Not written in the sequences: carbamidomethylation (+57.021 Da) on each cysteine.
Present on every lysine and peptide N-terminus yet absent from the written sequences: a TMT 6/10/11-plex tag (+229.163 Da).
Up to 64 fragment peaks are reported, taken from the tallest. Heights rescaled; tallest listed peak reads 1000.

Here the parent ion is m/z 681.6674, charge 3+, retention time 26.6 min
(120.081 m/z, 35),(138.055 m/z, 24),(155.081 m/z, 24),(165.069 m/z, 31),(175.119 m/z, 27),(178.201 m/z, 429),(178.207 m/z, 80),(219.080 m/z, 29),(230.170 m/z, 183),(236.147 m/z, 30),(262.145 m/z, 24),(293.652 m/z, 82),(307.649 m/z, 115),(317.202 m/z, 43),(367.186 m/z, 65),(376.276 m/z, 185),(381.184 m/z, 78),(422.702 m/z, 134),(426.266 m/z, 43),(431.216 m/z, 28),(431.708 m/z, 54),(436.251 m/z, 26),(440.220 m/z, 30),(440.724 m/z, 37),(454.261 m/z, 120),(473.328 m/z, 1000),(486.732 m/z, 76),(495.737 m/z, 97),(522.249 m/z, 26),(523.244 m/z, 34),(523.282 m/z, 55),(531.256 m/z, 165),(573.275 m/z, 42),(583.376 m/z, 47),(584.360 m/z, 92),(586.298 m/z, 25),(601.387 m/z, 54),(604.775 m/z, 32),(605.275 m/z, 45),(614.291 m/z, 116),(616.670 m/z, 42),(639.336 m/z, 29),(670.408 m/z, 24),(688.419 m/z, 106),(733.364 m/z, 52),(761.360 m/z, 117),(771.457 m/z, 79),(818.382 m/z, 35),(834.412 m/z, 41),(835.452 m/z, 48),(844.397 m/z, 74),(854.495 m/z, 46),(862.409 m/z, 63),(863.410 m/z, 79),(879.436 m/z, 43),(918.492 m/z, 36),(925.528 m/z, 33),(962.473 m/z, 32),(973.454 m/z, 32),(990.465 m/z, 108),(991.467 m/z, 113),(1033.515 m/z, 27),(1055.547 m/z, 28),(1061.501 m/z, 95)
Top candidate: SHCFTQAM[Oxidation]M[Oxidation]SQPK, probability 99%
Monoisotopic mass: 2041.9789 Da
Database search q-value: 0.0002
Protein match: Phosphatidylethanolamine N-methyltransferase (Pemt, Q61907)
Protein positions: 68-80
Species: Mus musculus
Order not shown by the fragments: none
Fragment ions: y2 (473.328), y1 (376.276), intact tag (230.170), b7++ (531.256), b5-H2O++ (422.702), b2 (454.261), b4 (761.360), b3 (614.291), b3++ (307.649), b6 M+1 (991.467), b6 (990.465), y4 (688.419), b6++ (495.737), b7 (1061.501), y3-NH3 (584.360), y5-CH4SO (771.457), b4++ (381.184), b6-H2O++ (486.732), b5-H2O (844.397), b5 (862.409), b5++ (431.708), y3 (601.387), a4 (733.364), y5 (835.452), y3-H2O (583.376), b8++ M+1 (605.275), b1 (317.202), a2 (426.266), a5 (834.412), y6-CH4SO (918.492), imm F (120.081), b8++ (604.775), a6 (962.473), AM[Oxidation] internal (219.080), a7 (1033.515), b2-H2O (436.251), b7-H2O++ (522.249), a3 (586.298), y4-H2O (670.408)

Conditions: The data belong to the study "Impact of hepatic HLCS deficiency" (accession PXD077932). The sample comes from Mus musculus. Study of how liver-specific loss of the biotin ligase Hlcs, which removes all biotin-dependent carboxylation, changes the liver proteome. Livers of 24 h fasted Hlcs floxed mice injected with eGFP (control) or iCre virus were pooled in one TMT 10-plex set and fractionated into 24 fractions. Recorded for this sample: run type: fraction series; material: liver; genotype: Hlcs floxed; time: 24 h fasted; tmt mix: eGFP-injected control and iCre-injected Hlcs liver knockout; fraction: 4. Proteins were proteolysed with trypsin. Data were collected with HCD fragmentation on Orbitrap Fusion Lumos.